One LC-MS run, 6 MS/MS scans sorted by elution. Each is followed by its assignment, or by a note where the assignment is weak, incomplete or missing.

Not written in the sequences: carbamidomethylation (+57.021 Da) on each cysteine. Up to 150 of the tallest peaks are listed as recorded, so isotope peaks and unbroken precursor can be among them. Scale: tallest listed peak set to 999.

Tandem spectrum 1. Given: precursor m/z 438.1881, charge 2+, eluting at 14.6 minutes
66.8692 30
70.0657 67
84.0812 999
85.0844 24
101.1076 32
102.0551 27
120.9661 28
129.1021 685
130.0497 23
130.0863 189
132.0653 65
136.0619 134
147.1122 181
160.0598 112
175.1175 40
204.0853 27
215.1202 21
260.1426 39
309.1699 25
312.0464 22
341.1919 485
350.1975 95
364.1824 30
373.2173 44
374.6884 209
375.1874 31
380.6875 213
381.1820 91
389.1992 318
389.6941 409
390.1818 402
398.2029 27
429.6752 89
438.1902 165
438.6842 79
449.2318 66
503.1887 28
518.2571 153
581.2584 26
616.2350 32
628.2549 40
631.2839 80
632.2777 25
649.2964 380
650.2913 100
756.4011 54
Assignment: KMS(ph)SSGAK - very likely, 90%
Peaks accounted for: 147.1122 = y1, 449.2318 = y5, 616.2350 = y6, 260.1426 = b2, 129.1021 = y1-H2O, 130.0863 = y1-NH3, 518.2571 = y6-H3PO4, 649.2964 = y7-H3PO4, 631.2839 = b7-H3PO4, 101.1076 = a1, 389.1992 = precursor-H3PO4++, 429.6752 = precursor-NH3++, 438.1902 = precursor++, 84.0812 = K-NH3 immonium, 85.0844 = K-NH3 immonium M+1

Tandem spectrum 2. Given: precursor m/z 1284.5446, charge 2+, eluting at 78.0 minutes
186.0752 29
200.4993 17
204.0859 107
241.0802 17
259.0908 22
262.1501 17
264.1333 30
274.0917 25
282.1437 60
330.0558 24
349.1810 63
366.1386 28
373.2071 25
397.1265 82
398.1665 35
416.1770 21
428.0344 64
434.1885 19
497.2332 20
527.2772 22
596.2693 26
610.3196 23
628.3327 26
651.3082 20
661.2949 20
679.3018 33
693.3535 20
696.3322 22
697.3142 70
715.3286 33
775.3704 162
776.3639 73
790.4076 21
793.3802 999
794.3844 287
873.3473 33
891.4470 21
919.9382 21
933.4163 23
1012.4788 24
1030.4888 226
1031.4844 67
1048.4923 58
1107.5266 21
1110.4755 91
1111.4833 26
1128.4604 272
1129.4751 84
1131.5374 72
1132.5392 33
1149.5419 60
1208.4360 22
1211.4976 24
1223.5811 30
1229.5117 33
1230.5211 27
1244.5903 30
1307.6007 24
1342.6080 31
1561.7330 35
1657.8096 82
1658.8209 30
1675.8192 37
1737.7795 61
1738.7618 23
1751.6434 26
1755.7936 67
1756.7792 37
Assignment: SGTSTPTT(ph)PGSTAITPGT(ph)PPSYSSR - long shot, 35%; else SGTST(ph)PTTPGSTAITPGT(ph)PPSYSSR - long shot, 10%; else S(ph)GTSTPTTPGSTAITPGT(ph)PPSYSSR - long shot, 10%; else SGTSTPT(ph)TPGSTAITPGT(ph)PPSYSSR - long shot, 10%
Localization is not certain.
Peaks accounted for (first sequence): 262.1501 = y2, 349.1810 = y3, 696.3322 = y6, 793.3802 = y7, 1128.4604 = y10, 1229.5117 = y11, 1342.6080 = y12, 1755.7936 = y17, 434.1885 = b5, 679.3018 = y6-NH3, 775.3704 = y7-H2O, 776.3639 = y7-NH3, 1030.4888 = y10-H3PO4, 1110.4755 = y10-H2O, 1131.5374 = y11-H3PO4, 1211.4976 = y11-H2O, 1657.8096 = y17-H3PO4, 1737.7795 = y17-H2O, 1738.7618 = y17-NH3, 416.1770 = b5-H2O, 715.3286 = b8-H3PO4, 264.1333 = int PPS-H2O, 282.1437 = int PPS, 373.2071 = int STAI, 527.2772 = int PGSTAI, 794.3844 = y7 M+1, 1031.4844 = y10-H3PO4 M+1, 1111.4833 = y10-H2O M+1, 1132.5392 = y11-H3PO4 M+1, 1230.5211 = y11 M+1, 1658.8209 = y17-H3PO4 M+1

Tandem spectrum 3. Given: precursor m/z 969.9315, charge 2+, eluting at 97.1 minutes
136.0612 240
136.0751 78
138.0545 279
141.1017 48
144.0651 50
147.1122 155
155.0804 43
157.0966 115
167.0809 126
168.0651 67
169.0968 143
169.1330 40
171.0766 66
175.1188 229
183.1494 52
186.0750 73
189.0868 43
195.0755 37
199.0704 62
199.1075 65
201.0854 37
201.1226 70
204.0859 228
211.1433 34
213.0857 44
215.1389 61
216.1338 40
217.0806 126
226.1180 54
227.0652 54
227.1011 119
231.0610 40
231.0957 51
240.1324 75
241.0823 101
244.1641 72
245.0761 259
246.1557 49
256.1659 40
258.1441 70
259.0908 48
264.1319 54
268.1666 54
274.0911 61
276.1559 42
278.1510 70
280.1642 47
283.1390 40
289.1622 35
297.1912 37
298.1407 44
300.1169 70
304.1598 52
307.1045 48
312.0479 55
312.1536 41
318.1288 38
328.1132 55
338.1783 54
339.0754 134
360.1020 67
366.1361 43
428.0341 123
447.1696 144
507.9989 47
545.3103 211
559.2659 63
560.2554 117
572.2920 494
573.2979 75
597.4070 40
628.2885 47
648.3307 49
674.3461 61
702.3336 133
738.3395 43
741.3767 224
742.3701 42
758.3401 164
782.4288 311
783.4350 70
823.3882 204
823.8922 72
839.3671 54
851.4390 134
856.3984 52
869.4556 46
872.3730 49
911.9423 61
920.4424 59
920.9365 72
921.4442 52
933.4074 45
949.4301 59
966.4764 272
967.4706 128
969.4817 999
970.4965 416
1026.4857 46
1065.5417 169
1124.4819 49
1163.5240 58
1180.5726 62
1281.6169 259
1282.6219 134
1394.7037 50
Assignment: TSEELTDVDS(ph)PLPHYR - near certain, 99%
Peaks accounted for: 175.1188 = y1, 338.1783 = y2, 572.2920 = y4, 782.4288 = y6, 949.4301 = y7, 1163.5240 = y9, 189.0868 = b2, 318.1288 = b3, 447.1696 = b4, 560.2554 = b5, 966.4764 = y8-H3PO4, 1065.5417 = y9-H3PO4, 1180.5726 = y10-H3PO4, 1281.6169 = y11-H3PO4, 1394.7037 = y12-H3PO4, 171.0766 = b2-H2O, 300.1169 = b3-H2O, 136.0751 = Y immonium, 573.2979 = y4 M+1, 783.4350 = y6 M+1, 1282.6219 = y11-H3PO4 M+1

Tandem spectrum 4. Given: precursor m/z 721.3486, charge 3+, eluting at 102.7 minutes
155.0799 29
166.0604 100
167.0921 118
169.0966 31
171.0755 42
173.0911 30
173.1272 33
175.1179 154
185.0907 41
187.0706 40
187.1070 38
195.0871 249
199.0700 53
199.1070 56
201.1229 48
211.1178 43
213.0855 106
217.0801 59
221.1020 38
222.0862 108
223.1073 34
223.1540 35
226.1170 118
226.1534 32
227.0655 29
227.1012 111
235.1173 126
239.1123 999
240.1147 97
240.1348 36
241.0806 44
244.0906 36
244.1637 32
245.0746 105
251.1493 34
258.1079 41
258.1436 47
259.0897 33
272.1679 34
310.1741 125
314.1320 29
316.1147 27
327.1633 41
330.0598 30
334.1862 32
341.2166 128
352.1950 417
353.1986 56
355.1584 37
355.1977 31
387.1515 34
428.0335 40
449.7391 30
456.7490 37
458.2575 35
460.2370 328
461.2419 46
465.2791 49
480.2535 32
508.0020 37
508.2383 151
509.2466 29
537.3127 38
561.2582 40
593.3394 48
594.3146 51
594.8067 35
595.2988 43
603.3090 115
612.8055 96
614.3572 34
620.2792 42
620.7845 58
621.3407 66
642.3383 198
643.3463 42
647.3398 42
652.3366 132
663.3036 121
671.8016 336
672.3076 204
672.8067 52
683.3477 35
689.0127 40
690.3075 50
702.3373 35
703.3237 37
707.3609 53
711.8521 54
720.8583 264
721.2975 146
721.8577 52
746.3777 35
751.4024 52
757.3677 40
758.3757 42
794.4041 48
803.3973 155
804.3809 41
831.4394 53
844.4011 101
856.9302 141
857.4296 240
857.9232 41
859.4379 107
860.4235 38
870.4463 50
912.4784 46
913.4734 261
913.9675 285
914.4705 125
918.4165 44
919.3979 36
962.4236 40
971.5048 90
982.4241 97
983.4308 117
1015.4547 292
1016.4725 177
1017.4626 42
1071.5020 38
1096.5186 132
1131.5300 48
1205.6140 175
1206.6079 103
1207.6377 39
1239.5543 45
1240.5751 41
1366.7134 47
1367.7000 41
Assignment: THILEQHPHTLDLS(ph)PSEK - near certain, 99%
Peaks accounted for: 460.2370 = y4, 239.1123 = b2, 352.1950 = b3, 465.2791 = b4, 594.3146 = b5, 859.4379 = b7, 711.8521 = b12++, 258.1436 = y2-H2O, 173.0911 = y3-H2O++, 642.3383 = y6-H3PO4, 757.3677 = y7-H3PO4, 870.4463 = y8-H3PO4, 971.5048 = y9-H3PO4, 1205.6140 = y11-H3PO4, 603.3090 = y11-H3PO4++, 856.9302 = y15-H3PO4++, 913.4734 = y16-H3PO4++, 221.1020 = b2-H2O, 334.1862 = b3-H2O, 211.1178 = a2, 831.4394 = a7, 314.1320 = int PSE, 240.1147 = b2 M+1, 353.1986 = b3 M+1, 461.2419 = y4 M+1, 643.3463 = y6-H3PO4 M+1, 857.4296 = y15-H3PO4++ M+1, 913.9675 = y16-H3PO4++ M+1, 914.4705 = y16-H3PO4++ M+2, 1206.6079 = y11-H3PO4 M+1

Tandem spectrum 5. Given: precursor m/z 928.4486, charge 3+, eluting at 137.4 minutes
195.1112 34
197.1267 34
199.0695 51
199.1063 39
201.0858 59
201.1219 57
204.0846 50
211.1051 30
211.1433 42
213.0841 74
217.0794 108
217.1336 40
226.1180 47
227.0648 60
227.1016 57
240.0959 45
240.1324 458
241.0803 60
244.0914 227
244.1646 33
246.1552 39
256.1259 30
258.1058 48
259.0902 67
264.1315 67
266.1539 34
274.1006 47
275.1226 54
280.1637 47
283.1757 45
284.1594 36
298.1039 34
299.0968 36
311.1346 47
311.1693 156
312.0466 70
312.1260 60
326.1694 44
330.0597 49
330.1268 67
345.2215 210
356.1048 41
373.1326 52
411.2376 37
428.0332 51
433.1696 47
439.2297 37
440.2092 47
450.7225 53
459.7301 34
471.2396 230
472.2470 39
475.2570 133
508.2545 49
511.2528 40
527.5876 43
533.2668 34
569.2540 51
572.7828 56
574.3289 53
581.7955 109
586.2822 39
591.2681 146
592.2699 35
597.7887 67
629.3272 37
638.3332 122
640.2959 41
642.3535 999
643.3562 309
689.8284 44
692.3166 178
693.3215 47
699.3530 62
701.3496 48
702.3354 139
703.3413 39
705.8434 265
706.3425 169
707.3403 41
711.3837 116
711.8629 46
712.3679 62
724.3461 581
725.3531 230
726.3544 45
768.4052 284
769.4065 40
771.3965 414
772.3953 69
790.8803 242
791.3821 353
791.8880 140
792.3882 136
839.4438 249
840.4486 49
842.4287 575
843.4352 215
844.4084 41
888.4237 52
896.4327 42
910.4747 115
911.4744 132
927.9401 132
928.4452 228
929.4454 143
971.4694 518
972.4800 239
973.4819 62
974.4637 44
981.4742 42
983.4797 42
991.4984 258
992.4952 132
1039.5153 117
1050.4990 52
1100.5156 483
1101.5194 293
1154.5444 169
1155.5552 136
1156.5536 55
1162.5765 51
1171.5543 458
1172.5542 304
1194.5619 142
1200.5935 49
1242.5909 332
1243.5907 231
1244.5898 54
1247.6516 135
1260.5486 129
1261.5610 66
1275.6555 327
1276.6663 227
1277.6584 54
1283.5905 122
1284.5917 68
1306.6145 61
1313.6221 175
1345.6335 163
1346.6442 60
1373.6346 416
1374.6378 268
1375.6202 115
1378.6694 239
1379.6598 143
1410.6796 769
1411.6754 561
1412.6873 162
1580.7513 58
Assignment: WQRPSS(ph)PPPFLPAAAEEAEPAEGLR - likely, 80%; else WQRPS(ph)SPPPFLPAAAEEAEPAEGLR - long shot, 20%
Localization is not certain.
Peaks accounted for (first sequence): 345.2215 = y3, 642.3535 = y6, 771.3965 = y7, 842.4287 = y8, 971.4694 = y9, 1100.5156 = y10, 1171.5543 = y11, 586.2822 = y11++, 1242.5909 = y12, 1313.6221 = y13, 1410.6796 = y14, 705.8434 = y14++, 471.2396 = b3, 1260.5486 = b10, 1373.6346 = b11, 724.3461 = b6-H3PO4, 459.7301 = b8-H3PO4++, 508.2545 = b9-H3PO4++, 1162.5765 = b10-H3PO4, 581.7955 = b10-H3PO4++, 1275.6555 = b11-H3PO4, 638.3332 = b11-H3PO4++, 1345.6335 = a11, 928.4452 = precursor+++, 195.1112 = int PP, 199.1063 = int EP-CO, 201.0858 = int AE, 211.1433 = int LP, 227.1016 = int EP, 240.0959 = int AEG-H2O, 240.1324 = int PAA, 241.0803 = int EE-H2O, 258.1058 = int AEG, 259.0902 = int EE, 311.1693 = int PAAA, 330.1268 = int AEE, 439.2297 = int PPPF, 440.2092 = int PAAAE, 569.2540 = int PAAAEE, 472.2470 = b3 M+1, 643.3562 = y6 M+1, 706.3425 = y14++ M+1, 725.3531 = b6-H3PO4 M+1, 726.3544 = b6-H3PO4 M+2, 772.3953 = y7 M+1, 843.4352 = y8 M+1, 972.4800 = y9 M+1, 973.4819 = y9 M+2, 1101.5194 = y10 M+1, 1172.5542 = y11 M+1, 1243.5907 = y12 M+1, 1244.5898 = y12 M+2, 1261.5610 = b10 M+1, 1276.6663 = b11-H3PO4 M+1, 1277.6584 = b11-H3PO4 M+2, 1346.6442 = a11 M+1, 1374.6378 = b11 M+1, 1411.6754 = y14 M+1, 1412.6873 = y14 M+2

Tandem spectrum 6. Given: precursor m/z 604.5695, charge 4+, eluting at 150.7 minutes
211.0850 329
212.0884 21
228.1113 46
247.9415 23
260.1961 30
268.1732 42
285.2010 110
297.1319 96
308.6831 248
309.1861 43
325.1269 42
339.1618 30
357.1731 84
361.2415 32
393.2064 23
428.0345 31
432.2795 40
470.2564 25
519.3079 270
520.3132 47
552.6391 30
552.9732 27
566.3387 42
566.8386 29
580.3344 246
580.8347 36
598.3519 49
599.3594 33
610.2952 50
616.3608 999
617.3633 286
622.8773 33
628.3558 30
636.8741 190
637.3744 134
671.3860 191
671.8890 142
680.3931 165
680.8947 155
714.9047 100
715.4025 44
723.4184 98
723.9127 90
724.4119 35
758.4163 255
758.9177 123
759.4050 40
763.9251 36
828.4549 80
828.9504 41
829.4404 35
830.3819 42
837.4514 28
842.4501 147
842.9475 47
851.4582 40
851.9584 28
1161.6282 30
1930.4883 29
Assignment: KRPPQRPEGLLSS(ph)SWPSATLK - toss-up, 45%; else KRPPQRPEGLLS(ph)SSWPSATLK - toss-up, 40%; else KRPPQRPEGLLSSS(ph)WPSATLK - long shot, 10%
Localization is not certain.
Peaks accounted for (first sequence): 260.1961 = y2, 361.2415 = y3, 432.2795 = y4, 519.3079 = y5, 616.3608 = y6, 308.6831 = y6++, 285.2010 = b2, 580.3344 = b10++, 636.8741 = b11++, 680.3931 = b12++, 598.3519 = y6-H2O, 393.2064 = y7-NH3++, 268.1732 = b2-NH3, 628.3558 = b11-NH3++, 671.3860 = b12-H2O++, 714.9047 = b13-H3PO4++, 758.4163 = b14-H3PO4++, 851.4582 = b15-H3PO4++, 357.1731 = int PSAT, 470.2564 = int PSATL, 309.1861 = y6++ M+1, 520.3132 = y5 M+1, 580.8347 = b10++ M+1, 599.3594 = y6-H2O M+1, 617.3633 = y6 M+1, 637.3744 = b11++ M+1, 671.8890 = b12-H2O++ M+1, 680.8947 = b12++ M+1, 715.4025 = b13-H3PO4++ M+1, 758.9177 = b14-H3PO4++ M+1, 851.9584 = b15-H3PO4++ M+1

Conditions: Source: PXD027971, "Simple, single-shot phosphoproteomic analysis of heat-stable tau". Species in the dataset: Macaca mulatta and Rattus norvegicus. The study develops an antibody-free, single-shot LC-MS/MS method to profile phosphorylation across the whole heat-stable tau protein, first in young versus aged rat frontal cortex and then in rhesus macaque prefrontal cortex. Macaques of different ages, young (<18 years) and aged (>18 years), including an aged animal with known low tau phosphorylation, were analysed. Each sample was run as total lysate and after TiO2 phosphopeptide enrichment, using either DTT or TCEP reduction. Experimental condition: material: dorsolateral prefrontal cortex; time: 28.6 years of age; age group: aged; extract: heat-stable fraction, TiO2 phosphopeptide enrichment. The enzyme used for digestion was trypsin. Spectrometer: Q Exactive.